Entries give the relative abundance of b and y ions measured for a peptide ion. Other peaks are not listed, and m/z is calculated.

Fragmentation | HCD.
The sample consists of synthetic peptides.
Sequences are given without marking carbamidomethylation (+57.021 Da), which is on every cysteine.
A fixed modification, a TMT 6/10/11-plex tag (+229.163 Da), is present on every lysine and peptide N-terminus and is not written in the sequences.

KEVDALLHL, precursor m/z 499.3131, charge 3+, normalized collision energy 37
269.161 ... 300 "y2+"
358.739 ... 50 "b2++"
382.245 ... 20 "y3+"
408.273 ... 30 "b3++"
465.787 ... 639 "b4++"
501.305 ... 879 "b5++"
557.847 ... 999 "b6++"
566.366 ... 10 "y5+"
614.389 ... 280 "b7++"
930.566 ... 20 "b4+"
1001.603 ... 30 "b5+"
1114.687 ... 30 "b6+"

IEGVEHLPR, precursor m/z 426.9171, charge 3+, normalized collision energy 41
175.119 ... 480 "y1+"
261.661 ... 140 "y4++"
272.172 ... 669 "y2+"
343.254 ... 370 "b1+"
385.256 ... 390 "y3+"
447.748 ... 20 "b6++"
472.297 ... 559 "b2+"
522.315 ... 300 "y4+"
529.318 ... 999 "b3+"
628.387 ... 260 "b4+"
651.357 ... 100 "y5+"
757.429 ... 160 "b5+"
807.447 ... 20 "y7+"
936.490 ... 20 "y8+"

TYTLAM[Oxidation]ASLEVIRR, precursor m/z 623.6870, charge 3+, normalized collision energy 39
175.119 ... 999 "y1+"
272.190 ... 240 "y4++"
331.220 ... 200 "y2+"
336.711 ... 80 "y5++"
393.253 ... 160 "y6++"
436.769 ... 200 "y7++"
444.304 ... 80 "y3+"
472.288 ... 200 "y8++"
494.281 ... 200 "b2+"
543.373 ... 120 "y4+"
595.329 ... 639 "b3+"
672.415 ... 160 "y5+"
708.413 ... 599 "b4+"
779.450 ... 599 "b5+"
785.499 ... 80 "y6+"
872.531 ... 80 "y7+"
943.568 ... 80 "y8+"
1090.604 ... 40 "y9+"

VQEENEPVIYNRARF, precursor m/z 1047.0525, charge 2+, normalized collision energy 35
322.187 ... 105 "y2+"
329.239 ... 789 "b1+"
393.224 ... 210 "y3+"
457.297 ... 526 "b2+"
549.326 ... 105 "y4+"
586.340 ... 421 "b3+"
663.369 ... 105 "y5+"
689.865 ... 105 "y11++"
715.382 ... 473 "b4+"
754.386 ... 158 "y12++"
826.432 ... 105 "y6+"
829.425 ... 421 "b5+"
850.944 ... 105 "b12++"
886.462 ... 158 "b13++"
958.468 ... 999 "b6+"
964.513 ... 683 "b14++"
1135.637 ... 473 "y9+"
1154.589 ... 263 "b8+"
1267.673 ... 158 "b9+"

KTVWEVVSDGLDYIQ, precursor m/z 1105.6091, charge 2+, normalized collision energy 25
147.076 ... 50 "y1+"
260.160 ... 70 "y2+"
423.224 ... 30 "y3+"
538.251 ... 20 "y4+"
650.905 ... 100 "b7++"
688.476 ... 10 "b2+"
694.421 ... 40 "b8++"
708.356 ... 40 "y6+"
751.935 ... 290 "b9++"
780.445 ... 110 "b10++"
787.544 ... 30 "b3+"
836.987 ... 190 "b11++"
894.501 ... 939 "b12++"
910.415 ... 60 "y8+"
973.624 ... 30 "b4+"
976.032 ... 999 "b13++"
1009.484 ... 20 "y9+"
1032.574 ... 879 "b14++"
1102.666 ... 50 "b5+"
1201.734 ... 70 "b6+"
1300.803 ... 130 "b7+"
1387.835 ... 30 "b8+"
1502.862 ... 50 "b9+"
1672.967 ... 20 "b11+"

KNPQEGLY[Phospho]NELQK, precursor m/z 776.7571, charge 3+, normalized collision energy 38
294.218 ... 170 "b1++"
351.239 ... 509 "b2++"
376.276 ... 969 "y1+"
399.766 ... 120 "b3++"
463.795 ... 649 "b4++"
504.334 ... 719 "y2+"
528.316 ... 999 "b5++"
556.827 ... 879 "b6++"
587.428 ... 220 "b1+"
613.369 ... 609 "b7++"
701.471 ... 460 "b2+"
734.884 ... 210 "b8++"
746.461 ... 220 "y4+"
791.905 ... 230 "b9++"
856.426 ... 370 "b10++"
860.504 ... 380 "y5+"
912.969 ... 80 "b11++"
926.582 ... 100 "b4+"
976.998 ... 60 "b12++"
1055.625 ... 130 "b5+"
1103.534 ... 140 "y6+"
1112.646 ... 110 "b6+"
1225.730 ... 60 "b7+"
1273.639 ... 200 "y8+"

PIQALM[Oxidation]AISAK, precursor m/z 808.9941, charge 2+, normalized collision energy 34
376.276 ... 999 "y1+"
440.307 ... 714 "b2+"
447.313 ... 285 "y2+"
534.345 ... 856 "y3+"
568.366 ... 714 "b3+"
639.403 ... 714 "b4+"
647.429 ... 285 "y4+"
718.466 ... 428 "y5+"
752.487 ... 571 "b5+"
899.522 ... 143 "b6+"
970.559 ... 143 "b7+"
1049.623 ... 143 "y8+"
1177.681 ... 143 "y9+"

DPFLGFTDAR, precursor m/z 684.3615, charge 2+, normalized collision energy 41
175.119 ... 270 "y1+"
246.156 ... 999 "y2+"
345.197 ... 579 "b1+"
361.183 ... 30 "y3+"
442.250 ... 70 "b2+"
462.231 ... 10 "y4+"
589.318 ... 210 "b3+"
609.299 ... 10 "y5+"
666.321 ... 60 "y6+"
702.402 ... 90 "b4+"
759.424 ... 170 "b5+"
779.405 ... 60 "y7+"
906.492 ... 30 "b6+"
926.473 ... 30 "y8+"
1007.540 ... 20 "b7+"
1023.526 ... 490 "y9+"
1122.567 ... 50 "b8+"

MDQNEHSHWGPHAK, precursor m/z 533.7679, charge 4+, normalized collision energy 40
292.690 ... 260 "y3++"
341.216 ... 120 "y4++"
361.211 ... 80 "b1+"
369.727 ... 110 "y5++"
376.276 ... 450 "y1+"
429.230 ... 60 "y9+++"
447.313 ... 999 "y2+"
462.766 ... 250 "y6++"
476.238 ... 430 "b2+"
484.549 ... 70 "b10+++"
492.724 ... 120 "b6++"
531.296 ... 160 "y7++"
536.240 ... 100 "b7++"
574.812 ... 240 "y8++"
584.372 ... 250 "y3+"
604.296 ... 250 "b3+"
604.769 ... 120 "b8++"
643.341 ... 90 "y9++"
681.424 ... 130 "y4+"
718.339 ... 280 "b4+"
726.320 ... 170 "b10++"
738.446 ... 270 "y5+"
774.846 ... 40 "b11++"
847.382 ... 280 "b5+"
924.525 ... 100 "y6+"
984.441 ... 60 "b6+"
1071.473 ... 40 "b7+"

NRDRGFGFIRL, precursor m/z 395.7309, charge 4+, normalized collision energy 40
132.102 ... 50 "y1+"
250.661 ... 80 "b2++"
257.819 ... 140 "b4+++"
276.826 ... 40 "b5+++"
288.203 ... 999 "y2+"
308.174 ... 270 "b3++"
344.213 ... 100 "b1+"
344.856 ... 190 "b7+++"
386.225 ... 30 "b4++"
393.879 ... 70 "b8+++"
401.287 ... 490 "y3+"
431.574 ... 70 "b9+++"
483.288 ... 60 "y8++"
488.270 ... 50 "b6++"
516.780 ... 160 "b7++"
548.355 ... 150 "y4+"
590.315 ... 80 "b8++"
605.377 ... 230 "y5+"
615.341 ... 90 "b3+"
646.857 ... 50 "b9++"
809.467 ... 40 "y7+"

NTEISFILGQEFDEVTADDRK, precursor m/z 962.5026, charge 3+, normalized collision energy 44
266.692 ... 160 "y2++"
324.206 ... 120 "y3++"
344.213 ... 300 "b1+"
376.276 ... 500 "y1+"
445.261 ... 250 "b2+"
532.377 ... 310 "y2+"
574.303 ... 999 "b3+"
581.817 ... 60 "y8++"
647.404 ... 340 "y3+"
687.387 ... 490 "b4+"
712.865 ... 30 "y10++"
762.431 ... 50 "y4+"
774.419 ... 799 "b5+"
833.468 ... 50 "y5+"
921.488 ... 410 "b6+"
934.516 ... 90 "y6+"
1033.584 ... 70 "y7+"
1034.572 ... 210 "b7+"
1147.656 ... 30 "b8+"
1162.627 ... 100 "y8+"
1204.677 ... 20 "b9+"
1277.653 ... 40 "y9+"
1424.722 ... 40 "y10+"
1738.844 ... 30 "y13+"

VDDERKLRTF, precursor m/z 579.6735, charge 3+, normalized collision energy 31
444.266 ... 86 "b2+"
525.343 ... 52 "y6++"
559.292 ... 482 "b3+"
589.864 ... 999 "y7++"
647.377 ... 138 "y8++"